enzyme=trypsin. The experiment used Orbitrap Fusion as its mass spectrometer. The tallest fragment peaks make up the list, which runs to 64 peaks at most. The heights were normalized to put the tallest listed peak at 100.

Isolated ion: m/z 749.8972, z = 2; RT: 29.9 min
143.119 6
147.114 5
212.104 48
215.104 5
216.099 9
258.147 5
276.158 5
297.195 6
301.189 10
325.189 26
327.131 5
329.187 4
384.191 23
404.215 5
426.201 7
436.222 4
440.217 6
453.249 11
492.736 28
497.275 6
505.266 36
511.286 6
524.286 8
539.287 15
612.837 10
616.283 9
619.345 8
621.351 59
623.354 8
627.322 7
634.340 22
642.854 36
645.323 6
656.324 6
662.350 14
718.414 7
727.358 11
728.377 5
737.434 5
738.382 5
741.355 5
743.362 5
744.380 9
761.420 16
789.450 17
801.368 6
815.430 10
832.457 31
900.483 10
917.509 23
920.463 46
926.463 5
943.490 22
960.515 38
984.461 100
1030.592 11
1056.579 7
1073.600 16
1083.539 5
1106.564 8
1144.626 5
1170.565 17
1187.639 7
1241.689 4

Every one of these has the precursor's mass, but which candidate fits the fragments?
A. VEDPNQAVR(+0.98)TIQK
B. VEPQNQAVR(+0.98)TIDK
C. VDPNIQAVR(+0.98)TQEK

C, VDPNIQAVR(+0.98)TQEK. The matched b and y ions number 1 for A, 1 for B and 15 for C.

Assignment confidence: probable, 90%
Peak annotations: 147.11: y1; 215.10: b2; 258.15: y2-H2O; 276.16: y2; 325.19: internal PNI; 327.13: internal DPN; 404.22: y3; 426.20: b4; 440.22: internal DPNI; 453.25: internal PNIQ; 505.27: y4; 524.29: internal PNIQA; 539.29: b5; 623.35: internal PNIQAV; 634.34: y11-NH3++; 642.85: y11++; 645.32: y5-NH3; 662.35: y5; 738.38: b7; 761.42: y6; 815.43: y7-NH3; 832.46: y7; 943.49: y8-NH3; 960.52: y8; 1056.58: y9-NH3; 1073.60: y9; 1187.64: y10